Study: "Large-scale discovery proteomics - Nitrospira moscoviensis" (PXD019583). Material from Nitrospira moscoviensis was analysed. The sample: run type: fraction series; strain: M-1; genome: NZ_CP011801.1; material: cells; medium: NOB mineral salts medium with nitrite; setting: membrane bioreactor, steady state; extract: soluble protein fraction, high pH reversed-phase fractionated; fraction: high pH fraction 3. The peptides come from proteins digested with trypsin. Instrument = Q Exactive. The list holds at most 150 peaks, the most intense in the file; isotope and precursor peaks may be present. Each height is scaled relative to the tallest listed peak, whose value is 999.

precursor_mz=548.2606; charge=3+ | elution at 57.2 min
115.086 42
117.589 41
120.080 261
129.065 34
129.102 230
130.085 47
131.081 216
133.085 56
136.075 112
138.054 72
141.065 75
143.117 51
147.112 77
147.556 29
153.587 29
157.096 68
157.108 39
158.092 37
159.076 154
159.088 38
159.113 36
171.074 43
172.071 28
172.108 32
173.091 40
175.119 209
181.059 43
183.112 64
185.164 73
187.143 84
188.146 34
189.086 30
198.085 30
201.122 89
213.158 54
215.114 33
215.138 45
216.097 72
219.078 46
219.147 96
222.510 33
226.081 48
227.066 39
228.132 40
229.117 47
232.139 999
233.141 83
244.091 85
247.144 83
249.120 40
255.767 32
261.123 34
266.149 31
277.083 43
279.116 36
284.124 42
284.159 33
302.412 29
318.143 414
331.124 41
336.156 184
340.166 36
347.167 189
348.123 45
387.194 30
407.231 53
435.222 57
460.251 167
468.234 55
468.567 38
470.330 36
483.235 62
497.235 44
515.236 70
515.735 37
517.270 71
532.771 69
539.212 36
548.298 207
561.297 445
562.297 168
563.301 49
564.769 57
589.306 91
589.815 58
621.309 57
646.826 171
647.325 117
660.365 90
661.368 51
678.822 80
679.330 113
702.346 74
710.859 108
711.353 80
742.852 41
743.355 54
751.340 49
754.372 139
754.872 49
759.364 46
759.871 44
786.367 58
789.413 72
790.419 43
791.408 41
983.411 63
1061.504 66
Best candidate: ASQDLVAM[+15.9949]EVTLDGR and a sodium ion in place of a proton (+21.982 Da), position not fixed by the fragments 0.90
Source protein: Uncharacterized protein (NITMOv2_4476, A0A0K2GIT2)
Position in protein: 146-160
Protein's organism: Nitrospira moscoviensis
Neutral mass: 1641.760 Da
Assignments: a2 at 131.081; b2-18 at 141.065; y1-18 at 157.108; y1-17 at 158.092; b2 at 159.076; y1 at 175.119; y2-17 at 215.114; y2 at 232.139; y2 isotope at 233.141; internal SQD at 331.124; y3 at 347.167; y4 at 460.251; y9-64(2+) at 483.235; b5-18 at 497.235; y9(2+) at 515.236; y9(2+) isotope at 515.735; y10-64(2+) at 532.771; y5 at 561.297; y5 isotope at 562.297; y5 2nd isotope at 563.301; y10(2+) at 564.769; y11(2+) at 621.309; y12-64(2+) at 646.826; y12-64(2+) isotope at 647.325; y6 at 660.365; y6 isotope at 661.368; y12(2+) at 678.822; y12(2+) isotope at 679.330; y13-64(2+) at 710.859; y13(2+) at 742.852; y13(2+) isotope at 743.355; y14-64(2+) at 754.372; y14-64(2+) isotope at 754.872; y14(2+) at 786.367; b9 at 983.411